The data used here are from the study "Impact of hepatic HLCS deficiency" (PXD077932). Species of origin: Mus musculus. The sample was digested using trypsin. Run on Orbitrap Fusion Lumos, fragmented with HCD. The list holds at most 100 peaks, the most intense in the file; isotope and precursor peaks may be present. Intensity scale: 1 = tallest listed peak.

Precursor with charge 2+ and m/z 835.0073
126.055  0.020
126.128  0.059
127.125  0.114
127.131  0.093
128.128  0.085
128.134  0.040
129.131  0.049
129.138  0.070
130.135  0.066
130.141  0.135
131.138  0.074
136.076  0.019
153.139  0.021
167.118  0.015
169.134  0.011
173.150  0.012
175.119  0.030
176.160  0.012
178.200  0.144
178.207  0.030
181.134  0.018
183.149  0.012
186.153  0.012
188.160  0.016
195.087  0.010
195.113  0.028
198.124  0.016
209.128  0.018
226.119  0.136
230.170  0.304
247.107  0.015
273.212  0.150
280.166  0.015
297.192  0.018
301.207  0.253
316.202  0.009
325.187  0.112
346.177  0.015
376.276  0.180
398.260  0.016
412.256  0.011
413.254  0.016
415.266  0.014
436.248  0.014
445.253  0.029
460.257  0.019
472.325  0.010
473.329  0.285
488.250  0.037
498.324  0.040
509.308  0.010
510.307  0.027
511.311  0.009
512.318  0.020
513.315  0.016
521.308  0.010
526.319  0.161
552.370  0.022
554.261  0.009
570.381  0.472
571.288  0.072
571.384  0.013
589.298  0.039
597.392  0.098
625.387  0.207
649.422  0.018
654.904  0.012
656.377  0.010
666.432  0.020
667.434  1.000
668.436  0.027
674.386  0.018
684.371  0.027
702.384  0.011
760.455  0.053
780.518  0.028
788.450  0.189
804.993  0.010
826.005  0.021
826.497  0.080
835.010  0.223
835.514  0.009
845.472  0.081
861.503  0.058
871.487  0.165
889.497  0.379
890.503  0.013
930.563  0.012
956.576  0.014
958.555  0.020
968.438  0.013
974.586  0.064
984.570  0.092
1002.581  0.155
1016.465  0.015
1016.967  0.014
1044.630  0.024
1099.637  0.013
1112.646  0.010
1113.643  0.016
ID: [TMT6plex]-APQVYTIPPPK[TMT6plex] (confident, 99%)
Mods: a TMT 6/10/11-plex tag on the N-terminus and a TMT 6/10/11-plex tag on K11
Calculated monoisotopic mass: 1668.0016 Da
Mass error: -0.9 ppm
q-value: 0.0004
Neutral mass: 1668.000 Da
Explained peaks: y4+ = 667.43 | y3+ = 570.38 | b6+ = 889.50 | intact tag = 230.17 | y2+ = 473.33 | b1+ = 301.21 | precursor++ = 835.01 | b4+ = 625.39 | b5+ = 788.45 | y1+ = 376.28 | b6-H2O+ = 871.49 | b3+ = 526.32 | b7+ = 1002.58 | a1+ = 273.21 | internal PQ = 226.12 | tag reporter = 130.14 | tag reporter = 127.13 | internal PQV = 325.19 | a4+ = 597.39 | tag reporter = 127.13 | b7-H2O+ = 984.57 | tag reporter = 128.13 | precursor-NH3++ = 826.50 | tag reporter = 131.14 | tag reporter = 129.14 | tag reporter = 130.14 | a7+ = 974.59 | tag reporter = 126.13 | a6+ = 861.50 | a5+ = 760.46 | tag reporter = 129.13 | a3+ = 498.32 | tag reporter = 128.13 | internal PQVYT = 589.30 | internal PQVY = 488.25 | y5+ = 780.52 | internal PP = 195.11 | y4+ isotope = 668.44 | y7+ = 1044.63 | y3-H2O+ = 552.37 | precursor-H2O++ = 826.01 | imm(Y) = 136.08 | y4-H2O+ = 649.42 | internal PQ-CO = 198.12 | b2+ = 398.26 | internal PP-CO = 167.12 | b8+ = 1099.64 | b6+ isotope = 890.50 | y3+ isotope = 571.38 | internal PQVYTI = 702.38 | precursor++ isotope = 835.51